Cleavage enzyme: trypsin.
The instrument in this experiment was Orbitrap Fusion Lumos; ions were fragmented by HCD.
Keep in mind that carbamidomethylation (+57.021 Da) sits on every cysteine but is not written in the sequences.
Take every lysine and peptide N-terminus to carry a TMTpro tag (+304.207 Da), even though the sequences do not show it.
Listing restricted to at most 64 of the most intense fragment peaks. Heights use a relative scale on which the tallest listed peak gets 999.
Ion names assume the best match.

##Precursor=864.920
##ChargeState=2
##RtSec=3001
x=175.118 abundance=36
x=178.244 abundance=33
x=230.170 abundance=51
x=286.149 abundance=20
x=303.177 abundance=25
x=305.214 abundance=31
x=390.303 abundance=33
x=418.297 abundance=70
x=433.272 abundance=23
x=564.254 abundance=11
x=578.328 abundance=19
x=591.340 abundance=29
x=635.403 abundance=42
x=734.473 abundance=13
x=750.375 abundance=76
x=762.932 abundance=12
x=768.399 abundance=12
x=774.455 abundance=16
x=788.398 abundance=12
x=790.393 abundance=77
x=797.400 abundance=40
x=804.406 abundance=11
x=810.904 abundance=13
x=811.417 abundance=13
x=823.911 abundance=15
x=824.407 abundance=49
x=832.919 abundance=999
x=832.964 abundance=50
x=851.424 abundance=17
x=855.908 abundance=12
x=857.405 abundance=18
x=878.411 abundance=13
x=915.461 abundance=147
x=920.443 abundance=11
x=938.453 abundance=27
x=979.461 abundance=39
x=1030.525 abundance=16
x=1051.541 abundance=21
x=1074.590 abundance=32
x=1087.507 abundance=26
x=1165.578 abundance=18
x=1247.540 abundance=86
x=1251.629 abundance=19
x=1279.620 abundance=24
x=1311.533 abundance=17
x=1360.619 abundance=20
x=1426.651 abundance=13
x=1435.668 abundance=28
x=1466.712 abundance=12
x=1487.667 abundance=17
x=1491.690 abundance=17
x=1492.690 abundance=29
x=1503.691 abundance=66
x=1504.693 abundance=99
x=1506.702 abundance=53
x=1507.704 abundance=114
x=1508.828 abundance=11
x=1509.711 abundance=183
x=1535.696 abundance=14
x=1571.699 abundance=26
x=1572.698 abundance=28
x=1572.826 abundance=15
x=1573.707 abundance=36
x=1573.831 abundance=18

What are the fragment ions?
{"175.118": "y1", "303.177": "y2", "564.254": "y4", "878.411": "y7", "979.461": "y8", "1311.533": "y11", "418.297": "b1", "578.328": "b2", "750.375": "b4", "851.424": "b5", "938.453": "b6", "1051.541": "b7", "1165.578": "b8", "1279.620": "b9", "1426.651": "b10", "286.149": "y2-NH3", "915.461": "y8-CH4SO", "1087.507": "y10-CH4SO", "1247.540": "y11-CH4SO", "920.443": "b6-H2O", "390.303": "a1", "1251.629": "a9", "832.919": "precursor-CH4SO++", "855.908": "precursor-H2O++", "305.214": "whole tag"}

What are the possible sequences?
LCGDTSLNNM[+15.9949]QR
Match confidence: confident

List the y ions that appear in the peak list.
y1, y2, y4, y7, y8 and y11.

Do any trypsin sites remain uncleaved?
No missed cleavages.

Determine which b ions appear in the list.
b1, b2, b4, b5, b6, b7, b8, b9 and b10.

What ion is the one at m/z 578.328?
m/z 578.328, ion b2, the first 2 residues (LC), charge 1+.